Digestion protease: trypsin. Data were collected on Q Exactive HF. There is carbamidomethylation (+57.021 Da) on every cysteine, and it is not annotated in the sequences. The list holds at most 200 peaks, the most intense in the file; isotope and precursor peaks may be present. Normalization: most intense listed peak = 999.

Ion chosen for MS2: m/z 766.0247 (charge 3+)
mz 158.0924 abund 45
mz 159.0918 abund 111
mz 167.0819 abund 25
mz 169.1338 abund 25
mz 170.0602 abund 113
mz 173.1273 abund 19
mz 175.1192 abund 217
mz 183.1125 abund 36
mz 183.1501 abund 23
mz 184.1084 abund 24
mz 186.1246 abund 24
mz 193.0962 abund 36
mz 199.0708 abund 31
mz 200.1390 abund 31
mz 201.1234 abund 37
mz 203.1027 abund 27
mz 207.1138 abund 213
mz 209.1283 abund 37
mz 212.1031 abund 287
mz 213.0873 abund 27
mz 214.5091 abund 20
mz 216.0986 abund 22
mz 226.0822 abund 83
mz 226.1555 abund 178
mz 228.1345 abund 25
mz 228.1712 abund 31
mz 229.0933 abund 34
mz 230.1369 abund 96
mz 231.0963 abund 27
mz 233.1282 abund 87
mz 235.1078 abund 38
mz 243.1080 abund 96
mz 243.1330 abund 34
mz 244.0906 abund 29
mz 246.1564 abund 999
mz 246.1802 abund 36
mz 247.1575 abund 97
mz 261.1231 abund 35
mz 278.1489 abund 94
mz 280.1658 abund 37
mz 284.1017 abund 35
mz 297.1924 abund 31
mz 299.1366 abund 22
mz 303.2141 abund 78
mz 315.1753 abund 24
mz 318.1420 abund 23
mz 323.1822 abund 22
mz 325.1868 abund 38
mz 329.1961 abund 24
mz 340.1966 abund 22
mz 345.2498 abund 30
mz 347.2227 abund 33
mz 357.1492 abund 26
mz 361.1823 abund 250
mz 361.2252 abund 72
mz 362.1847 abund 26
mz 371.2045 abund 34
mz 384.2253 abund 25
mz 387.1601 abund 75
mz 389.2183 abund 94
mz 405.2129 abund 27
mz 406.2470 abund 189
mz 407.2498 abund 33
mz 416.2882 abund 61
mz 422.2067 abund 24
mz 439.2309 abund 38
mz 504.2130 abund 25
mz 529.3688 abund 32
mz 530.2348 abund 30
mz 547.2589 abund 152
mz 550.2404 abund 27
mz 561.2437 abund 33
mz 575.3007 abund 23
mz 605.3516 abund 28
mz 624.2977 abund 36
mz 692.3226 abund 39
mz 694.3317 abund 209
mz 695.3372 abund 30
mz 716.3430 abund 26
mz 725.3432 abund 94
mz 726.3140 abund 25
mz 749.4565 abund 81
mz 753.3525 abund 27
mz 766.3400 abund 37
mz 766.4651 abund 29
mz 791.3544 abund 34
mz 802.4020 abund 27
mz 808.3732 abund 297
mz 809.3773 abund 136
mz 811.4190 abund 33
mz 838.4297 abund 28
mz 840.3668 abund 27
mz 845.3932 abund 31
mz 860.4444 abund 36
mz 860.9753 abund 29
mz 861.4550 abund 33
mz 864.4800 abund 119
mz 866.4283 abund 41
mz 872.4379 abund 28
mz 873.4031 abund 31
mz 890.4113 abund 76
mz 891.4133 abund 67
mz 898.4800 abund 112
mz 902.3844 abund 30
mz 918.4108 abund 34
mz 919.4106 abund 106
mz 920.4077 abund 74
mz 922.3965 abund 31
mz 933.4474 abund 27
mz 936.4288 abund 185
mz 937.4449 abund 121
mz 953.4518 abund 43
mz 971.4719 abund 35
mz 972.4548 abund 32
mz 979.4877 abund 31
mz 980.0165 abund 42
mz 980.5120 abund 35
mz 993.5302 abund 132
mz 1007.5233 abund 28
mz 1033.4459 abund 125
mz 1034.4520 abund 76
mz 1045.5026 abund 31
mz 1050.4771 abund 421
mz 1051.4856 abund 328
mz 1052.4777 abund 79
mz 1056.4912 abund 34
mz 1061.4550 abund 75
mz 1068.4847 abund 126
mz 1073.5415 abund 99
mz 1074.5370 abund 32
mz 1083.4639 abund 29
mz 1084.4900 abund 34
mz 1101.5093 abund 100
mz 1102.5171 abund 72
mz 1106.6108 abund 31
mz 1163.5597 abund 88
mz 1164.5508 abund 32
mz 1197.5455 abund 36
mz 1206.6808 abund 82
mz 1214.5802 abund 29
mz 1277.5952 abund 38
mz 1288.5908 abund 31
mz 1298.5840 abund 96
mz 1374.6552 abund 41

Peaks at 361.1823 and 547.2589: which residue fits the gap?
The peaks are 186.0766 apart, matching tryptophan (W) with residue mass 186.0793.

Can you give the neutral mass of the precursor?
That works out to 2295.052 Da: (m/z − 1.00728) × 3.

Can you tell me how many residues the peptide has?
Residues: 18.

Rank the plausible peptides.
KPYW(+31.99)NNSPNINQNFWDAR
Certainty: highly likely
Not ruled out: nothing close

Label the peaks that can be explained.
158.0924 y(1)-NH3
159.0918 imm(W)
175.1192 y(1)
184.1084 internal PN-CO
200.1390 internal NI-CO
209.1283 b(2)-NH3
212.1031 internal PN
226.1555 b(2)
228.1345 internal NI
229.0933 internal NN
233.1282 internal PY-CO
243.1080 internal NQ
246.1564 y(2)
247.1575 y(2) M+1
261.1231 internal PY
299.1366 internal NSP
325.1868 internal PNI
357.1492 internal NQN
361.1823 y(3)
361.2252 a(3)
362.1847 y(3) M+1
371.2045 b(3)-H2O
389.2183 b(3)
439.2309 internal PNIN
530.2348 y(4)-NH3
547.2589 y(4)
694.3317 y(5)
695.3372 y(5) M+1
791.3544 y(6)-NH3
808.3732 y(6)
809.3773 y(6) M+1
845.3932 y(14) 2+
918.4108 y(7)-H2O
919.4106 y(7)-NH3
920.4077 y(7)-NH3 M+1
922.3965 b(7)
936.4288 y(7)
1033.4459 y(8)-NH3
1034.4520 y(8)-NH3 M+1
1050.4771 y(8)
1051.4856 y(8) M+1
1084.4900 y(17) 2+
1163.5597 y(9)
1277.5952 y(10)
1374.6552 y(11)

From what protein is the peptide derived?
GH16 domain-containing protein (DPMN_188878, A0A9D4DRI8), residues 432 to 449.

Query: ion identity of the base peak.
The peak at m/z 246.1564 is the ion y(2), which here means the last 2 residues (AR), charge 1+.

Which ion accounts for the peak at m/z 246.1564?
The identity of the m/z 246.1564 peak is y(2): the last 2 residues (AR), charge 1+.